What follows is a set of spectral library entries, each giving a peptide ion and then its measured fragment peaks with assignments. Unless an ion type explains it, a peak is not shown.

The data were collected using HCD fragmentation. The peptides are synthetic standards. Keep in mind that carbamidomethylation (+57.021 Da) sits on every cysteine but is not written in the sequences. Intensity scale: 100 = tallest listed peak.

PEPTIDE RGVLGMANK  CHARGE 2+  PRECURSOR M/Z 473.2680
129.102 (100) y1-H2O; 130.086 (26) y1-NH3; 147.113 (43) y1; 186.087 (4) internal-AN; 189.070 (2) internal-GM; 243.146 (5) y2-H2O;
244.129 (25) y2-NH3; 261.156 (36) y2; 285.204 (4) a3; 313.198 (6) b3; 315.166 (6) y3-NH3; 332.193 (13) y3;
398.287 (7) a4; 426.282 (15) b4; 455.310 (2) a5; 463.236 (2) y4; 464.756 (43) precursor-NH3^2; 466.280 (3) b5-NH3;
483.304 (45) b5; 520.255 (5) y5; 586.350 (39) a6; 597.317 (4) b6-NH3; 614.344 (73) b6; 633.338 (3) y6;
657.387 (75) a7; 668.356 (5) b7-NH3; 685.382 (81) b7; 771.431 (19) a8; 782.399 (6) b8-NH3; 789.432 (4) y8;
799.425 (51) b8
Confidence: 99%

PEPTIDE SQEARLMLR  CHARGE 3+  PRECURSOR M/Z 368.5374
112.087 (23) imm R-NH3; 158.092 (24) y1-NH3; 175.119 (100) y1; 216.098 (10) b2; 217.137 (12) internal-LM-CO; 245.131 (11) internal-LM;
271.176 (20) y2-NH3; 288.203 (34) y2; 336.205 (12) y5-NH3^2; 344.718 (9) y5^2; 357.188 (11) internal-EAR; 380.236 (57) y6^2;
402.218 (6) y3-NH3; 419.243 (50) y3; 435.752 (14) y7-H2O^2; 444.758 (32) y7^2; 470.274 (7) internal-EARL; 472.269 (9) internal-ARLM;
500.274 (32) y8-NH3^2; 508.787 (9) y8^2; 532.328 (62) y4; 671.400 (19) y5-NH3; 742.440 (15) y6-NH3
Confidence: 99%

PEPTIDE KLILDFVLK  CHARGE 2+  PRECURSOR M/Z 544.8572
101.107 (5) a1; 120.081 (16) imm F; 129.102 (100) y1-H2O; 130.086 (15) y1-NH3; 147.113 (25) y1; 214.190 (6) a2;
224.176 (8) b2-H2O; 225.159 (7) b2-NH3; 242.187 (12) b2; 260.197 (25) y2; 327.272 (3) a3; 337.260 (4) b3-H2O;
338.243 (3) b3-NH3; 342.202 (15) internal-ILD; 355.270 (5) b3; 359.264 (7) y3; 360.225 (4) internal-FVL; 362.170 (12) internal-DFV;
376.187 (16) internal-LDF; 455.284 (5) internal-LILD; 468.352 (3) b4; 475.255 (24) internal-LDFV; 489.270 (15) internal-ILDF; 506.331 (13) y4;
583.381 (5) b5; 621.362 (7) y5; 713.420 (3) b6-NH3; 730.446 (10) b6; 734.443 (18) y6; 829.517 (6) b7;
847.529 (27) y7; 960.617 (17) y8
Confidence: 99%